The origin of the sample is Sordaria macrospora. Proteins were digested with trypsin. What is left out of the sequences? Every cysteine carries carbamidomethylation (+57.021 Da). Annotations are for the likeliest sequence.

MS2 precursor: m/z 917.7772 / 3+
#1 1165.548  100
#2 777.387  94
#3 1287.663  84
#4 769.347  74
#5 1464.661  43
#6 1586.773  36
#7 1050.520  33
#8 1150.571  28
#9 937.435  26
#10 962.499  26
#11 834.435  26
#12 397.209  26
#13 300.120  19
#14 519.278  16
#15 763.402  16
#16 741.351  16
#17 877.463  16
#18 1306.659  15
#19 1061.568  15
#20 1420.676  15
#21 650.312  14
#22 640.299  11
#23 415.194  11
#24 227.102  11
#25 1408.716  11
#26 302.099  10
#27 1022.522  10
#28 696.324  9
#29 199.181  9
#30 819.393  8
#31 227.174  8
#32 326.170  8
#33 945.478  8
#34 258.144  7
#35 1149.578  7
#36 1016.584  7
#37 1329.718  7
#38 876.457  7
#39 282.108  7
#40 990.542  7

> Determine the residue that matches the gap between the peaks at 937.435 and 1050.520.
The spacing comes out at 113.085. That corresponds to leucine or isoleucine (L/I), residue mass 113.084.

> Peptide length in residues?
Peptide length = 25 residues.

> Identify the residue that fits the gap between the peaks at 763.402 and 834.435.
It works out to 71.033, which fits alanine (A) (residue mass 71.037).

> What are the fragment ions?
519.28: y5, 650.31: y6 +M, 763.40: y7 +L, 834.44: y8 +A, 962.50: y9 +Q, 1061.57: y10 +V, 1287.66: y12 +PE, 1586.77: y15 +PSD, 415.19: b3 +REE, 640.30: b5 +PQ, 769.35: b6 +E, 937.44: b8 +PA, 1050.52: b9 +L, 1165.55: b10 +D, 1464.66: b13 +PSD, 258.14: y2-H2O, 945.48: y9-NH3, 741.35: a6, 1022.52: a9, 227.10: int. EP, 282.11: int. DPS-H2O, 300.12: int. DPS, 326.17: int. LDP, 397.21: int. PALD

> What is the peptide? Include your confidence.
REEPQEPALDPSDPEVQALMGSVEK
Est. probability: 99%

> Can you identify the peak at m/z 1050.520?
m/z 1050.520 = b9; the first 9 residues (REEPQEPAL), charge 1+.